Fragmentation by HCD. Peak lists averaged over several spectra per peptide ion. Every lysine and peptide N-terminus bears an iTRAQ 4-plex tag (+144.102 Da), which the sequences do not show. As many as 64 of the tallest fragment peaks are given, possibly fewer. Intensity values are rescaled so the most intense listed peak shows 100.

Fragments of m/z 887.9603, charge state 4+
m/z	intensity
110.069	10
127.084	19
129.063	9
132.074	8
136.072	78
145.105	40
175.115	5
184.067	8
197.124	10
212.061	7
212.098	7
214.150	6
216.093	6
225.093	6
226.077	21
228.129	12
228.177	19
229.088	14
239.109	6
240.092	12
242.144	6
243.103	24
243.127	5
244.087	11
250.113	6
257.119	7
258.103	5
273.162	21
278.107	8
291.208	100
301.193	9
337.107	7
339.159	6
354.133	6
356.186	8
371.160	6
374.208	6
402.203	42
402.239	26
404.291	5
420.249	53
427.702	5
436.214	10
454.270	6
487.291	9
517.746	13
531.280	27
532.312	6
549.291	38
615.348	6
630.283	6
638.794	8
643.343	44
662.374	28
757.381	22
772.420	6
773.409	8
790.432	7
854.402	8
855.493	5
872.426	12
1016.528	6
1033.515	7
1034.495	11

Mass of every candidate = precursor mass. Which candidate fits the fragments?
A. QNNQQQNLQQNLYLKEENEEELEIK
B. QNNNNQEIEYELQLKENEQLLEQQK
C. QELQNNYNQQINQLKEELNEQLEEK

C, that is, QELQNNYNQQINQLKEELNEQLEEK. Per candidate, the matched b and y ions number 5 for A, 2 for B and 12 for C.

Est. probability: 0.99
Peak assignments: y1 at 291.21, y2 at 420.25, y3 at 549.29, y4 at 662.37, y5 at 790.43, y7 at 1033.52, y14++ at 1016.53, b1 at 273.16, b2 at 402.20, b4 at 643.34, b5 at 757.38, b7 at 1034.50, y2-H2O at 402.24, y3-H2O at 531.28, y5-H2O at 772.42, y5-NH3 at 773.41, b6-NH3 at 854.40, a2 at 374.21, a3 at 487.29, a4 at 615.35, int. LQ-CO at 214.15, int. NE-CO at 216.09, int. NE-H2O at 226.08, int. IN at 228.13, int. NN at 229.09, int. EQ-H2O at 240.09, int. LQ at 242.14, int. QN at 243.10, int. EL at 243.13, int. NE at 244.09, int. NY-CO at 250.11, int. QQ at 257.12, int. EQ at 258.10, int. NY at 278.11, int. LQN at 356.19, int. NQQ at 371.16, imm Y at 136.07, cleaved tag at 145.11